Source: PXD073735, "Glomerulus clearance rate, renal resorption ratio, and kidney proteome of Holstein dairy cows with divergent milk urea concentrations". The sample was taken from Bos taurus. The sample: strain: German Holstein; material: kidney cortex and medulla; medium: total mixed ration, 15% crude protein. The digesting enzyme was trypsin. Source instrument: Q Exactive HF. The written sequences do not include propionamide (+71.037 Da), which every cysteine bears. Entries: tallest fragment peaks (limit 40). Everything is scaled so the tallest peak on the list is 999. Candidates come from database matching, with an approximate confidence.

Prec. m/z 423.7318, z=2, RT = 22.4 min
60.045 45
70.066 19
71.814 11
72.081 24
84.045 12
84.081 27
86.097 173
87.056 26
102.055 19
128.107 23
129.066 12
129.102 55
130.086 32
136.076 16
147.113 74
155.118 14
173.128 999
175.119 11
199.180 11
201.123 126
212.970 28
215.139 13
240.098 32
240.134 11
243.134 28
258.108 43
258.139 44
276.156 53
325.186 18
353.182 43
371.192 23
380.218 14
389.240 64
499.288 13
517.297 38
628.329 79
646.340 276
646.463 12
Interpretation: SIEQLEK
Estimated confidence: very strong
Monoisotopic mass: 845.4494 Da | Intensity explained: 89% | Source protein: Glycerol-3-phosphate dehydrogenase [NAD(+)], cytoplasmic (GPD1, Q5EA88) | Protein's organism: Bos taurus | Observed mass: 845.449 Da
Peak identities:
60.045 45 a1
70.066 19 none
71.814 11 none
72.081 24 none
84.045 12 imm. E-H2O
84.081 27 imm. K-NH3
86.097 173 imm. L/I
87.056 26 none
102.055 19 imm. E
128.107 23 none
129.066 12 none
129.102 55 y1-H2O
130.086 32 y1-NH3
136.076 16 none
147.113 74 y1
155.118 14 none
173.128 999 a2
175.119 11 none
199.180 11 none
201.123 126 b2
212.970 28 none
215.139 13 IE-CO internal
240.098 32 EQ-H2O internal
240.134 11 none
243.134 28 IE internal
258.108 43 EQ internal
258.139 44 none
276.156 53 y2
325.186 18 none
353.182 43 IEQ-H2O internal
371.192 23 IEQ internal
380.218 14 y6++
389.240 64 y3
499.288 13 y4-H2O
517.297 38 y4
628.329 79 y5-H2O
646.340 276 y5
646.463 12 none